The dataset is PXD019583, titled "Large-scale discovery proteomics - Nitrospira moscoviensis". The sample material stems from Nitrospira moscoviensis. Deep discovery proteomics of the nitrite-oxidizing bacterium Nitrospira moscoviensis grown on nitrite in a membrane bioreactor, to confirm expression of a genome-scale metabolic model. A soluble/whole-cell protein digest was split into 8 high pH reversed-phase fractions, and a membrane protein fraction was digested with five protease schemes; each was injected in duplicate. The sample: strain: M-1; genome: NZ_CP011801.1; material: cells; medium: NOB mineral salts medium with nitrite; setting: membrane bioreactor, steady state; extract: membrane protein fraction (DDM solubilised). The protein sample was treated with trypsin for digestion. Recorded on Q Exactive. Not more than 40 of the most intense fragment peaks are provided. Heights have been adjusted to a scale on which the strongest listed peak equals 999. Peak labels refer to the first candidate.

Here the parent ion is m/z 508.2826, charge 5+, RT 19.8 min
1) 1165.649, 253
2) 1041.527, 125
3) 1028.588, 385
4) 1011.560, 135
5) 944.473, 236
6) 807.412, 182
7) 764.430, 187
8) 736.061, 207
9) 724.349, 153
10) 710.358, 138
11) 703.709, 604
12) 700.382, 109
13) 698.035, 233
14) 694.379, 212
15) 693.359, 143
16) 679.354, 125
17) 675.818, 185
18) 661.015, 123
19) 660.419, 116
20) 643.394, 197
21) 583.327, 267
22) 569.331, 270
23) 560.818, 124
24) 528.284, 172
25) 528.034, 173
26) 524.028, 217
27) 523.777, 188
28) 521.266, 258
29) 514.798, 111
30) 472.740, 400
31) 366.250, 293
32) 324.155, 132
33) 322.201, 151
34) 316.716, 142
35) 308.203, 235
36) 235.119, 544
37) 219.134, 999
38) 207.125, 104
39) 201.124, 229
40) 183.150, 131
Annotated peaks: 219.134 y2, 660.419 b5, 1028.588 b9, 514.798 b9 2+, 1165.649 b10, 583.327 b10 2+, 700.382 b12 2+, 703.709 b18 3+, 736.061 b19 3+, 201.124 y2-H2O, 643.394 b5-NH3, 322.201 b5-NH3 2+, 1011.560 b9-NH3, 207.125 int. HP-CO, 235.119 int. HP, 324.155 int. PEP
Plausible peptides:
1. KLRVYVGPDHPHQAQRPEPISL, 0.90
Modifications: none
Molecular formula: C114H181N35O31
Share of listed intensity explained: 49%
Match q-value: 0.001
Protein: Large ribosomal subunit protein uL13 (rplM, A0A0K2GC42)
Residues: 121-142
Species: Nitrospira moscoviensis